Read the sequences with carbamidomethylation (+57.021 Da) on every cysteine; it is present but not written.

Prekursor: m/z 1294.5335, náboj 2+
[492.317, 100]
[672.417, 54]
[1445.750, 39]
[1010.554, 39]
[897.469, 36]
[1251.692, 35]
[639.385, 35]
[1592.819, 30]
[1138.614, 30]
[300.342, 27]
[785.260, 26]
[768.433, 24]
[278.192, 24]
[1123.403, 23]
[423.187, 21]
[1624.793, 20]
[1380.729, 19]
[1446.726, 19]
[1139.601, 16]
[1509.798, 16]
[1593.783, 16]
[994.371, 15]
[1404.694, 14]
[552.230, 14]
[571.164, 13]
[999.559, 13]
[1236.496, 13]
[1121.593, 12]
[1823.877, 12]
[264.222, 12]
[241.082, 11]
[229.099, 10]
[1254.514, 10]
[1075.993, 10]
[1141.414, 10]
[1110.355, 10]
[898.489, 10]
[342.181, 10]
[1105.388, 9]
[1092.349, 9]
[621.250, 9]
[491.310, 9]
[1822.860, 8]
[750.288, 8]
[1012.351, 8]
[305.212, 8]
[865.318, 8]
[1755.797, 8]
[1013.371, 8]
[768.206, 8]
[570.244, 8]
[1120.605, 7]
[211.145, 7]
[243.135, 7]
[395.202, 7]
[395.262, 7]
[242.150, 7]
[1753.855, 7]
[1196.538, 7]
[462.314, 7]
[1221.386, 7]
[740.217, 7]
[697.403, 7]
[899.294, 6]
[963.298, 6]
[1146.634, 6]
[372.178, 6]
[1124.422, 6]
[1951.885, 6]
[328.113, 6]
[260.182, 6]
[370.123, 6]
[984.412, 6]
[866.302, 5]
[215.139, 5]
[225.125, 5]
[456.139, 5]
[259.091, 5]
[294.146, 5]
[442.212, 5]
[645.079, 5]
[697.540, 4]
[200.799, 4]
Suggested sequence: ELS[+79.9663]EES[+79.9663]EDEELQLEEFPMLK[+4.0251]
Match confidence: very high
Also possible: -
Formula: C104H160[2H]4N22O48P2S
Bond coverage: 14 of 19
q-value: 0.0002
Taxon: Homo sapiens
Order taken from the database: E1-L2, S3-S6, L19-K20
Fragment ions: 215.14 (a2); 225.13 (b2-H2O); 243.14 (b2); 264.22 (y2); 372.18 (internal EEL); 395.26 (y3); 492.32 (y4); 570.24 (b5-H3PO4); 639.39 (y5); 768.43 (y6); 897.47 (y7); 1010.55 (y8); 1110.36 (b9-H3PO4); 1120.61 (y9-H2O); 1121.59 (y9-NH3); 1138.61 (y9); 1251.69 (y10); 1380.73 (y11); 1509.80 (y12); 1624.79 (y13); 1753.86 (y14); 1822.86 (y15-H3PO4); 1823.88 (y15-H3PO4 isotope)

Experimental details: Organism of origin: Homo sapiens. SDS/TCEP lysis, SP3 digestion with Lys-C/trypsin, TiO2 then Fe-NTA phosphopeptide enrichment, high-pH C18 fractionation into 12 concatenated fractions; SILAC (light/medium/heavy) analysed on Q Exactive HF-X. The sample: strain: Jurkat (CD22BBz CAR clone) co-incubated with NALM6; material: cells; time: 15 min co-incubation; extract: phosphopeptides (TiO2 and Fe-NTA enrichment); fraction: high pH fraction 6. Proteins were cut into peptides with trypsin. Fragment spectra were generated by HCD and measured on Q Exactive HF-X.